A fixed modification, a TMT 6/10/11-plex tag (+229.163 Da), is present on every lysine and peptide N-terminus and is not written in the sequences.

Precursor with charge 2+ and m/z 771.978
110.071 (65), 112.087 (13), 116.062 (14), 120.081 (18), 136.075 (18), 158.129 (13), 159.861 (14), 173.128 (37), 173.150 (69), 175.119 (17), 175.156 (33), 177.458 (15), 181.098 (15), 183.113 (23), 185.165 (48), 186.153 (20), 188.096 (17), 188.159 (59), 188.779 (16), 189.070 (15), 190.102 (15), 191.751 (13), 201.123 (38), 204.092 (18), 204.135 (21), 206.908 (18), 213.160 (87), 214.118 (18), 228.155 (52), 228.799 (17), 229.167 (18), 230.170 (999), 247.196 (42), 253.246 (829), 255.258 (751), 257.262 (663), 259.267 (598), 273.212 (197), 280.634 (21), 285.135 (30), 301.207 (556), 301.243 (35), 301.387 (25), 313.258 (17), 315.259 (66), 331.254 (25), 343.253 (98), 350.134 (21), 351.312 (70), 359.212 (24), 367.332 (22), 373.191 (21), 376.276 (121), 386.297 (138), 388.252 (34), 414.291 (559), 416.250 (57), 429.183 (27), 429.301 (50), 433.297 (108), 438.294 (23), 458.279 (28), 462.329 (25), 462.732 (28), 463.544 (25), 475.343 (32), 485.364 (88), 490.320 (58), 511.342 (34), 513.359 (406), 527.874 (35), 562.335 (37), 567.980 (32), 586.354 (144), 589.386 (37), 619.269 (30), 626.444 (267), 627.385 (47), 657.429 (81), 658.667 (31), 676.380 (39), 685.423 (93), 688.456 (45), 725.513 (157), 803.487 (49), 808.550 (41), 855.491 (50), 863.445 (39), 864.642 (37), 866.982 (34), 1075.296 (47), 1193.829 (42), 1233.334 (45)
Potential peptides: {"LFHIDVNVK": "fairly high, 90%"}
Mods: only the fixed ones
Chemical formula: C67[13C]8H121N15[15N]2O17
Calculated mass: 1541.9335 Da
Explained intensity: 18%
Backbone bonds with an ion: 8 of 8
Protein match: Protein disulfide-isomerase (KIW84_057702, A0A9D4X3V5)
Position in protein: 245-253
Assigned peaks: immonium H 110.071; immonium F 120.081; intact tag 230.170; a1 315.259; b1 343.253; y1 376.276; a2 462.329; y2 475.343; b2 490.320; y3 589.386; b3 627.385; y4 688.456; y5 803.487; b5 855.491

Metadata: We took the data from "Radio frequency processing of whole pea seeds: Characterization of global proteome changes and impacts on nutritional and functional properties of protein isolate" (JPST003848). Sample: Lathyrus oleraceus subsp. oleraceus. Conditions of this sample: material: seed protein isolate. Peptides were generated by digestion with trypsin. Data acquired on Q Exactive.